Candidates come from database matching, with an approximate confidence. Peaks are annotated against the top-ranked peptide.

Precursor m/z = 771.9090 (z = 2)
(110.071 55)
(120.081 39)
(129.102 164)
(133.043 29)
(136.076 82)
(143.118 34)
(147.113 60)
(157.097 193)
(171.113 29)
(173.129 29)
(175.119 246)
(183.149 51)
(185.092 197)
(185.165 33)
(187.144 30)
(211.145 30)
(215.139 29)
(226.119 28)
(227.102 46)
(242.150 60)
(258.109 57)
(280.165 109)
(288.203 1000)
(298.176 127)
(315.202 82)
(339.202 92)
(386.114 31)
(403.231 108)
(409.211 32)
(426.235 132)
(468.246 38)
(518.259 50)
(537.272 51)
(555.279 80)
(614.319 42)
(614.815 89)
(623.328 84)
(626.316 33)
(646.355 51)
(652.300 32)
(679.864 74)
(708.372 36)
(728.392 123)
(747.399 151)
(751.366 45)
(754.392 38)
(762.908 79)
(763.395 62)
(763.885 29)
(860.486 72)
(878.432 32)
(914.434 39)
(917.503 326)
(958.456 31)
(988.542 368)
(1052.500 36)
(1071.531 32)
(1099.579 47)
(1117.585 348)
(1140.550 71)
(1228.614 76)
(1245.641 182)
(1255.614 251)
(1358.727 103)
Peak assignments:
| m/z | ion |
|---|---|
| 288.20 | y2 |
| 988.54 | y9 |
| 1117.59 | y10 |
| 917.50 | y8 |
| 1255.61 | b12 |
| 175.12 | y1 |
| 185.09 | b2 |
| 157.10 | a2 |
| 1245.64 | y11 |
| 747.40 | y6 |
| 426.24 | b4 |
| 298.18 | b3 |
| 728.39 | y13++ |
| 280.17 | b3-H2O |
| 403.23 | y3 |
| 1358.73 | y12 |
| 339.20 | internal PLQ |
| 614.82 | y11-NH3++ |
| 623.33 | y11++ |
| 555.28 | b5 |
| 762.91 | parent-H2O++ |
| 1228.61 | y11-NH3 |
| 679.86 | y12++ |
| 860.49 | y7 |
| 763.40 | parent-NH3++ |
| 242.15 | internal LQ |
| 258.11 | internal QE |
| 183.15 | internal PL-CO |
| 646.36 | y5 |
| 537.27 | b5-H2O |
| 518.26 | y4 |
| 1099.58 | y10-H2O |
| 614.32 | y11-H2O++ |
| 468.25 | internal PLQE |
| 143.12 | internal GL-CO |
| 626.32 | b6 |
| 409.21 | b4-NH3 |
| 211.15 | internal PL |
| 187.14 | internal LT-CO |
| 215.14 | internal LT |
| 171.11 | internal GL |
Possible sequences:
* SPLQEAGLTKDDIR (prob. 0.99)
Monoisotopic mass: 1541.8049 Da
Error: -1.0 ppm
Matched intensity: 83%
Bonds covered: 13 of 13

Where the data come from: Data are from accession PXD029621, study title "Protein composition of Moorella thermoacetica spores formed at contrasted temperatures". This sample is of Moorella thermoacetica ATCC 39073 origin. Sample conditions: strain: ATCC 39073; material: spores; treatment: sporulation at 55 °C; medium: meat liver agar; extract: total spore protein extract. Cleavage enzyme: trypsin. How were the spectra acquired? On Exactive Plus, using HCD.